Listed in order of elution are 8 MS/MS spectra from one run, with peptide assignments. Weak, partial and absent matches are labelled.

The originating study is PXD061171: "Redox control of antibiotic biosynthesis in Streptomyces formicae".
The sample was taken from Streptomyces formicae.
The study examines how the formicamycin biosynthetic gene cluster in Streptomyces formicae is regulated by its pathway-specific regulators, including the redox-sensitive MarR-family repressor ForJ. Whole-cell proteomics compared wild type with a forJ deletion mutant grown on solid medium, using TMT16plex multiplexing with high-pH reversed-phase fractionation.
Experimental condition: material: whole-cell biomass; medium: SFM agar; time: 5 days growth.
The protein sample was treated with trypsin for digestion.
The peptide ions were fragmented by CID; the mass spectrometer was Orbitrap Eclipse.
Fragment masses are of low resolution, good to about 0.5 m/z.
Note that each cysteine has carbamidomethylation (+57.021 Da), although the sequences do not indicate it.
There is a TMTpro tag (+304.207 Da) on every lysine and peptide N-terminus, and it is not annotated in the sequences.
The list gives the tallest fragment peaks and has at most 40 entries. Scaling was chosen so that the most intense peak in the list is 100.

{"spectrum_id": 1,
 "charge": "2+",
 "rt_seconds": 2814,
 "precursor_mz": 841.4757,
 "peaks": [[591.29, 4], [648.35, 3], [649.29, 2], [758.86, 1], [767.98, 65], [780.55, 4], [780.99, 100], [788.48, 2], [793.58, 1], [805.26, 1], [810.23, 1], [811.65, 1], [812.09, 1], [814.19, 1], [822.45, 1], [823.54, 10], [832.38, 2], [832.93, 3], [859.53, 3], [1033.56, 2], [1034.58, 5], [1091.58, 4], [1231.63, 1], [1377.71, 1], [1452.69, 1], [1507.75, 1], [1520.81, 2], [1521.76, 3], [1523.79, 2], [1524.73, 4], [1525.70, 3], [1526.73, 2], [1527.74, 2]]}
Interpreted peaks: none made
Interpretation: unknown
Neutral mass: 1680.937 Da

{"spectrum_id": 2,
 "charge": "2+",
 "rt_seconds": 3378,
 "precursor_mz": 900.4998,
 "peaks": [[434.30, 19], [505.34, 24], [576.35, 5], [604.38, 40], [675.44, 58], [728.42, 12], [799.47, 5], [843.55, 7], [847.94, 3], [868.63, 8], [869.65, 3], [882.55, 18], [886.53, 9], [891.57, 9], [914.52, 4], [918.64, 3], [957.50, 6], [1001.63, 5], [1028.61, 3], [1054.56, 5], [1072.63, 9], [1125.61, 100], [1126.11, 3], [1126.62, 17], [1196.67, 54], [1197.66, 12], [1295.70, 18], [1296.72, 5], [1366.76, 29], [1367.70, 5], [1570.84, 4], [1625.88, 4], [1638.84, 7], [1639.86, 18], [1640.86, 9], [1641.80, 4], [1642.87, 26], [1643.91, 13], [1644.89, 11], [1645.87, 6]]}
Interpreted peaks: none made
Interpretation: not identified
Neutral mass: 1798.985 Da

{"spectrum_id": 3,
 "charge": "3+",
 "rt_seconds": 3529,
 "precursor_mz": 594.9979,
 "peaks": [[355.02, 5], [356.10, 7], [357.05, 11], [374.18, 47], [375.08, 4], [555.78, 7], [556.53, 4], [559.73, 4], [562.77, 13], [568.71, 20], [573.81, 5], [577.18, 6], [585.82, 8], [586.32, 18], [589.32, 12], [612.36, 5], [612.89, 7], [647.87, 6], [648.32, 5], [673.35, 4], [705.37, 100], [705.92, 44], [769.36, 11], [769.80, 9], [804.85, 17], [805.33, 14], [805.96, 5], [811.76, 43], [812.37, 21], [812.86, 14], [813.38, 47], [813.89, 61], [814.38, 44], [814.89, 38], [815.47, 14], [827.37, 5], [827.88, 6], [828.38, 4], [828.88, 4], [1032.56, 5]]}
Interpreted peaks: none made
Interpretation: unknown
Neutral mass: 1781.972 Da

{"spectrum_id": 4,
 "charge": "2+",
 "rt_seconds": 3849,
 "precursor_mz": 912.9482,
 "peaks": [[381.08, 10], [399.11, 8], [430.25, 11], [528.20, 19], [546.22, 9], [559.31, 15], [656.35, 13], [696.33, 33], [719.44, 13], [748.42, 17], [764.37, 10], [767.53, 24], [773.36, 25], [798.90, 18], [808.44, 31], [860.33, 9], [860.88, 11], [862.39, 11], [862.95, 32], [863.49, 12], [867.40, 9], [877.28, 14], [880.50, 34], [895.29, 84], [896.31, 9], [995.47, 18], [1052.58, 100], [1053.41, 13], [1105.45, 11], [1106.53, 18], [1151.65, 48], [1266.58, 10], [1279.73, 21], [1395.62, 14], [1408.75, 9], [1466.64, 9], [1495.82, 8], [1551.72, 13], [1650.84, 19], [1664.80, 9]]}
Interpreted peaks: none made
Interpretation: no reliable match
Neutral mass: 1823.882 Da

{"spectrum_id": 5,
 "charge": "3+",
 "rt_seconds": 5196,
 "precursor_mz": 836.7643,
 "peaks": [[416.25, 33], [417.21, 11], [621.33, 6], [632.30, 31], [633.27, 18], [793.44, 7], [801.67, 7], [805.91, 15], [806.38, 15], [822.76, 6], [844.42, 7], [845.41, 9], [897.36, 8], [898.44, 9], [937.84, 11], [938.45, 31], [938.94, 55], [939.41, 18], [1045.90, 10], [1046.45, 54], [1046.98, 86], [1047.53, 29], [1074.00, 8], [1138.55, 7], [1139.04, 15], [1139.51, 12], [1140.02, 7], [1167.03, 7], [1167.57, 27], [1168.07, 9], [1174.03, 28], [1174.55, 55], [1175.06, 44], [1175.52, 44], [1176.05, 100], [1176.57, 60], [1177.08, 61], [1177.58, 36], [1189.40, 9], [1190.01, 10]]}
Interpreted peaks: 845.41 [y7] | 1176.57 [b8] | 1046.98 [b16++] | 1167.57 [b18++ +EI] | 844.42 [b5-NH3]
Interpretation: QEPSDSPMFIINRNTGEIR
ID confidence: long shot, 35%
Neutral mass: 2507.271 Da

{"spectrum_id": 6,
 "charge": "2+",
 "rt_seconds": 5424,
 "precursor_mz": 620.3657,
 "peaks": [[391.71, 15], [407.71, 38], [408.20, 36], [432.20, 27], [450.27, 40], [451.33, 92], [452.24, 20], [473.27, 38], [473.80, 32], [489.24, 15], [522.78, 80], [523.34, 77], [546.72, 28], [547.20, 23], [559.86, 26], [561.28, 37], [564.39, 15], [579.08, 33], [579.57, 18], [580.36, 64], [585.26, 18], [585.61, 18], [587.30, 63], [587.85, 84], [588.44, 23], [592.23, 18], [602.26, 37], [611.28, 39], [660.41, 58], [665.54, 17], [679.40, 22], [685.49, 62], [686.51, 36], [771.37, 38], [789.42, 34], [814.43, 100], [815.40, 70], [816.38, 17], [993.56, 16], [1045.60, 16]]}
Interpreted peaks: none made
Interpretation: unidentified
Neutral mass: 1238.717 Da

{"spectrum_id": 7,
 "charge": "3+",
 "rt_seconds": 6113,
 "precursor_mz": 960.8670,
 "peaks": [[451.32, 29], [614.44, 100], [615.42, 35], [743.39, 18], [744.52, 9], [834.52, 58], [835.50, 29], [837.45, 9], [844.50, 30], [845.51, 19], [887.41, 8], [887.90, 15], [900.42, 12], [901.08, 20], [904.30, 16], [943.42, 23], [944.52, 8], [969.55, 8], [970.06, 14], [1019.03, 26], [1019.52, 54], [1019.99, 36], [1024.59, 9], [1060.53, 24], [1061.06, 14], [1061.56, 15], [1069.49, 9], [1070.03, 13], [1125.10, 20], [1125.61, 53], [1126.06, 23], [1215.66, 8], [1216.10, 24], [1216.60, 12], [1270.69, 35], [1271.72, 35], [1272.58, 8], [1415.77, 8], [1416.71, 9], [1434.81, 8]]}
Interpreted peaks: 451.32 [y1 +K] | 614.44 [y2 +Y] | 743.39 [y3 +E] | 844.50 [y4 +T] | 943.42 [y5 +V] | 834.52 [b5] | 1060.53 [b7 +PE] | 1270.69 [b9 +PL] | 969.55 [b16++] | 1019.52 [b17++ +V] | 1070.03 [b18++ +T] | 1216.10 [b20++ +EY] | 1125.10 [b19-H2O++] | 1061.06 [b18-H2O++ or b18-NH3++] | 615.42 [y2 13C] | 744.52 [y3 13C] | 835.50 [b5 13C] | 845.51 [y4 13C] | 944.52 [y5 13C] | 1271.72 [b9 13C]
Interpretation: LDDSVPEPLPGAVTELVTEYK
ID confidence: very likely, 90%
Chemical formula: C118[13C]14H212N24[15N]4O42
Theoretical neutral mass: 2879.5665 Da
Intensity explained: 65%
Bond coverage: 8 of 20
Source protein: Lon protease (lon, A0A291QFG1)
Neutral mass: 2879.579 Da
Order not shown by the fragments: L1-V5, P6-E7, P8-L9, P10-L16

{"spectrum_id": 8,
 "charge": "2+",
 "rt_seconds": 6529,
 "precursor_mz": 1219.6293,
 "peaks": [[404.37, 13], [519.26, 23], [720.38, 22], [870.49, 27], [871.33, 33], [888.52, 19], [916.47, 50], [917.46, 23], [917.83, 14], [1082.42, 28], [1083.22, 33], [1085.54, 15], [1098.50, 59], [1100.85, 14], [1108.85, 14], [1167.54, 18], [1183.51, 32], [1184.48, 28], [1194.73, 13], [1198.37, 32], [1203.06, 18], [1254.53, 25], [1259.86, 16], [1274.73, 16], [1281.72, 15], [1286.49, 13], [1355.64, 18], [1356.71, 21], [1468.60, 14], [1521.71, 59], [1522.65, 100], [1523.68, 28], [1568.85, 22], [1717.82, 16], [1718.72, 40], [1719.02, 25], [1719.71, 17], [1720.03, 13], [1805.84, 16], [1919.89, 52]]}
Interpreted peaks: none made
Interpretation: unknown
Neutral mass: 2437.244 Da